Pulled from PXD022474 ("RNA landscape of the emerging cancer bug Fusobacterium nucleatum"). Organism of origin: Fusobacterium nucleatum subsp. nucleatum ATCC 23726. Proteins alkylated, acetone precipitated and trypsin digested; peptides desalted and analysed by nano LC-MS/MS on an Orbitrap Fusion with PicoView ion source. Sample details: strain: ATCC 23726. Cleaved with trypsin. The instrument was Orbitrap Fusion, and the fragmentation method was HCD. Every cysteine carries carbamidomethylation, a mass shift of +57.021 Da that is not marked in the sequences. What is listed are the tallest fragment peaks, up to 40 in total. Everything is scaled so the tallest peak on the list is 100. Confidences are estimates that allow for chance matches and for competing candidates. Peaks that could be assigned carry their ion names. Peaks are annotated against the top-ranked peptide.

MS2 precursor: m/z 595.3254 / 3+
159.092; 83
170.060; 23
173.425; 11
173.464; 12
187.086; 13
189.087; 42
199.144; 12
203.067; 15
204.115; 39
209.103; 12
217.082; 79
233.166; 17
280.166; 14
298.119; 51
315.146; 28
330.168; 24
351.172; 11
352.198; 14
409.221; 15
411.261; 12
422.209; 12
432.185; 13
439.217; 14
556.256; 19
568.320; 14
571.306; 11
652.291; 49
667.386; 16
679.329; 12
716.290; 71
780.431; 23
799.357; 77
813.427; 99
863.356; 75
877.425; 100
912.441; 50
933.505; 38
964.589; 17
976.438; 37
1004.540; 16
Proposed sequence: none found
Precursor neutral mass: 1782.954 Da